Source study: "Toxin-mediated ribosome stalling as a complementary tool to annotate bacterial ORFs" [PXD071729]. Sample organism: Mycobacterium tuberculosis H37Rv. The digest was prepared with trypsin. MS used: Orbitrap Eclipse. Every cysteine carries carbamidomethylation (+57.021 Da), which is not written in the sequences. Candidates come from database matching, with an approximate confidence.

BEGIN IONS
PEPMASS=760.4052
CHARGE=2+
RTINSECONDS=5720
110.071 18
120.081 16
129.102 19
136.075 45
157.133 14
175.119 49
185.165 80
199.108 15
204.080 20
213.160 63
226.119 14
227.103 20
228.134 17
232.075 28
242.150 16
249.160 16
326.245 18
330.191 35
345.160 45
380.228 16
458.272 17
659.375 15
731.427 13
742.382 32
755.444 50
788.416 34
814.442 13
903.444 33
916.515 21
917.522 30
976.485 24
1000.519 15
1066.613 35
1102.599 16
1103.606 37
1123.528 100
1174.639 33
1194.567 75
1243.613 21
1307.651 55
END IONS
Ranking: {"IVLAGYDEELLER": "99%"}
PTMs: none; Chemical formula: C68H110N16O23; Precursor error: +1.9 ppm; Bond coverage: 7 of 12; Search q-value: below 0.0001; Source protein: Uncharacterized protein (Rv0613c, I6Y897); Residues: 116-128; Protein's organism: Mycobacterium tuberculosis
What each peak is: {"y1": 175.119, "y5": 659.375, "y6": 788.416, "y7": 903.444, "y9": 1123.528, "y10": 1194.567, "y11": 1307.651, "b2": 213.160, "b3": 326.245, "a2": 185.165, "internal LAG": 242.150, "immonium Y": 136.075}